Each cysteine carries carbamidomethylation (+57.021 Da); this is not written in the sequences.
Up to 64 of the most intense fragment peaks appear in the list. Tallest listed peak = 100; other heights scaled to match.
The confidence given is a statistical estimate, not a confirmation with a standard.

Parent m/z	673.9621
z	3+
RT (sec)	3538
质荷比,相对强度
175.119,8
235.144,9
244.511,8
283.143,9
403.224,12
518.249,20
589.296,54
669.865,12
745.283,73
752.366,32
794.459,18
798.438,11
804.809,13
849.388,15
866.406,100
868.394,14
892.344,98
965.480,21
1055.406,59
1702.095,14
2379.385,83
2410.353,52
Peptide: HTDDFEFYVNYADLDR [99%]
Calculated monoisotopic mass: 2018.8646 Da; Bond coverage: 9 of 15; Organism: Drosophila melanogaster; Precursor neutral mass: 2018.864 Da; Order taken from the database: H1-E6, L14-D15
Peak annotations:
866.406 y(7)
892.344 b(7)
745.283 b(6)
1055.406 b(8)
589.296 y(5)
752.366 y(6)
965.480 y(8)
518.249 y(4)
849.388 y(7)-NH3
403.224 y(3)
175.119 y(1)

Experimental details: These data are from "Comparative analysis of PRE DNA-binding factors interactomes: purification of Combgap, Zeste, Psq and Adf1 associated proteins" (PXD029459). Taxonomy: Drosophila melanogaster. The sample: strain: S2 cells; material: nuclear extract; extract: immunoprecipitation eluate. Proteolytic enzyme: trypsin. The mass spectrometer was Orbitrap Fusion Lumos.